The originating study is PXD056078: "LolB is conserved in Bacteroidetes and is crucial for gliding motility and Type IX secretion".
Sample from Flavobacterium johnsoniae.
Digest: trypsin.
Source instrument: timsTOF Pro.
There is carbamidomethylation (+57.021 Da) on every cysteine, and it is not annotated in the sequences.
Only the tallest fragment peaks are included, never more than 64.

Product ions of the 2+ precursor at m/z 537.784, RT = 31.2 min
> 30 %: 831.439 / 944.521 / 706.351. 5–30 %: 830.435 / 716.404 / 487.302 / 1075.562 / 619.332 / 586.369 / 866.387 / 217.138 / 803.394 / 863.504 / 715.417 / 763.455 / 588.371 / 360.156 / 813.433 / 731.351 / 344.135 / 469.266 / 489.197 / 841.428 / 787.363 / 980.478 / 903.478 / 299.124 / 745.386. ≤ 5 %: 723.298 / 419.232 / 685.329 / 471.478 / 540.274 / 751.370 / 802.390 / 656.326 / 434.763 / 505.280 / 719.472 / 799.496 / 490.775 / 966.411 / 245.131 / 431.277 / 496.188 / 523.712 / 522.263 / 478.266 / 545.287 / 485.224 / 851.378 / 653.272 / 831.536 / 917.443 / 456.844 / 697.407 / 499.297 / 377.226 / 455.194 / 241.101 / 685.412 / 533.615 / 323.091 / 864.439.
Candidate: MIDEVQALR - 50%; else MLDEVQALR - 50%
The I/L forms fit the peaks equally well.
Observed mass: 1073.553 Da
Peak identities under the best match:
mz,ion
487.30,y4
586.37,y5
715.42,y6
830.44,y7
245.13,b2
360.16,b3
489.20,b4
787.36,b7
697.41,y6-H2O
217.14,a2